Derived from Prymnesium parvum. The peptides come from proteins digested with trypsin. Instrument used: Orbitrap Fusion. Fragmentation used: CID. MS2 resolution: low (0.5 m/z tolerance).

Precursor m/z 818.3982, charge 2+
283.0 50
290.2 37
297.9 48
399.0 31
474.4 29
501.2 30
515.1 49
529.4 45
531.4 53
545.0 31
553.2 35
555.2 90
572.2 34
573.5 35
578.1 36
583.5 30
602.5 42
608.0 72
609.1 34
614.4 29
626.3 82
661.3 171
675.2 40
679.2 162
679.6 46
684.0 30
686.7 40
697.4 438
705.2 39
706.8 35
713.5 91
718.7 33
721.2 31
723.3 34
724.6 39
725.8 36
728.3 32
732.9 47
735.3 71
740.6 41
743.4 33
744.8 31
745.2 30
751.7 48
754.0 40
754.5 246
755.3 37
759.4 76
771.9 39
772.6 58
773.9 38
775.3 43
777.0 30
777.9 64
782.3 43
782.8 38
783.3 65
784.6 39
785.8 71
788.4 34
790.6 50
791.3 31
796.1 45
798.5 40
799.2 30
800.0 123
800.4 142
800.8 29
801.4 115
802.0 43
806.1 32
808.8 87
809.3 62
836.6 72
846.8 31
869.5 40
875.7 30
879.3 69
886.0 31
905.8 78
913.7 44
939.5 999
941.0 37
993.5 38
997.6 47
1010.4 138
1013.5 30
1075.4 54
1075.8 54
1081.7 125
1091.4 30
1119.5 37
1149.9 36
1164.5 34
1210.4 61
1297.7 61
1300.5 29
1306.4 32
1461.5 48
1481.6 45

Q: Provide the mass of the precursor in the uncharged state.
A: 1634.782 Da. Working: subtract the proton mass 1.00728 from the m/z, then multiply by 2.

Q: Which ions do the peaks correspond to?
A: 290.2: y2; 939.5: y9; 1010.4: y10; 1081.7: y11; 1297.7: y13; 555.2: b6; 626.3: b7; 697.4: b8; 679.2: b8-H2O

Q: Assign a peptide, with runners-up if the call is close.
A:
1. GPPSSEAAPPALAEADR [99%]

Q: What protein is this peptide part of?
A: Uncharacterized protein (AB1Y20_022196, A0AB34JHP2), residues 113 to 129.

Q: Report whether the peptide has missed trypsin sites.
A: No missed cleavages.

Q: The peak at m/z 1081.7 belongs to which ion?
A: The signal at m/z 1081.7 corresponds to y11, namely the last 11 residues (AAPPALAEADR), charge 1+.

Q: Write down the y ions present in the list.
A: y2, y9, y10, y11 and y13.